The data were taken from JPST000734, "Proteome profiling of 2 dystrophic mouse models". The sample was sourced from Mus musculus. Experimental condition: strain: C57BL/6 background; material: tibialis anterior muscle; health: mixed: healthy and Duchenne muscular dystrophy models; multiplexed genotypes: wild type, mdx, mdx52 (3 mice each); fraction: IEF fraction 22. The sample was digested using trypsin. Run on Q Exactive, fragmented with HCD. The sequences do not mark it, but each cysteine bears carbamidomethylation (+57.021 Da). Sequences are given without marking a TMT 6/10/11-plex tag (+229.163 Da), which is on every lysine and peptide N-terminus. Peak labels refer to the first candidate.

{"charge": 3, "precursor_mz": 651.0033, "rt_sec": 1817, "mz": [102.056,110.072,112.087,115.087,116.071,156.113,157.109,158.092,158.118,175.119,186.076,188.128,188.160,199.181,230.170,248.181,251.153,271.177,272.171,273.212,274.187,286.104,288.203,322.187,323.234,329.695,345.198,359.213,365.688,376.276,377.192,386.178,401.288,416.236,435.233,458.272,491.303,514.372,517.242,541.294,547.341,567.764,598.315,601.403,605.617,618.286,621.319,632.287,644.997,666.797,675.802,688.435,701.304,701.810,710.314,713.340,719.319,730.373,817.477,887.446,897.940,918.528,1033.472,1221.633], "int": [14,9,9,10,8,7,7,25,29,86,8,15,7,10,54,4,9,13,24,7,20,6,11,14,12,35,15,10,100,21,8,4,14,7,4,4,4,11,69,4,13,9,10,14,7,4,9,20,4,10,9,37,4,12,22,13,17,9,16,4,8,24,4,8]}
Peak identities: 365.688 [b5++]; 175.119 [y1]; 517.242 [b8++]; 230.170 [cleaved tag]; 688.435 [y6]; 158.092 [y1-NH3]; 918.528 [y8]; 710.314 [b12-H2O++]; 632.287 [b10++]; 719.319 [b12++]; 817.477 [y7]; 345.198 [b1]; 401.288 [y3]; 601.403 [y5]; 102.056 [imm(E)]; 271.177 [y2-NH3]; 713.340 [b5-NH3]; 288.203 [y2]; 514.372 [y4]; 598.315 [b4-NH3]; 666.797 [b11-H2O++]; 567.764 [b9++]; 112.087 [imm(R-NH3)]; 675.802 [b11++]; 251.153 [b2++]; 730.373 [b5]; 1221.633 [y11]; 157.109 [y1-H2O]; 386.178 [internal RGGD]; 1033.472 [b8]; 644.997 [precursor-H2O+++]; 541.294 [b3-NH3]
Leading candidate: DRGGDTSDTESSIIIR
Conf.: confident
Other candidates: -
PTMs: only the fixed ones
Monoisotopic mass: 1949.9857 Da
Explained intensity: 66%
Backbone bonds with an ion: 11 of 15
Protein: Nuclear autoantigen Sp-100 (Sp100, O35892)
Location: 308-323
Protein's organism: Mus musculus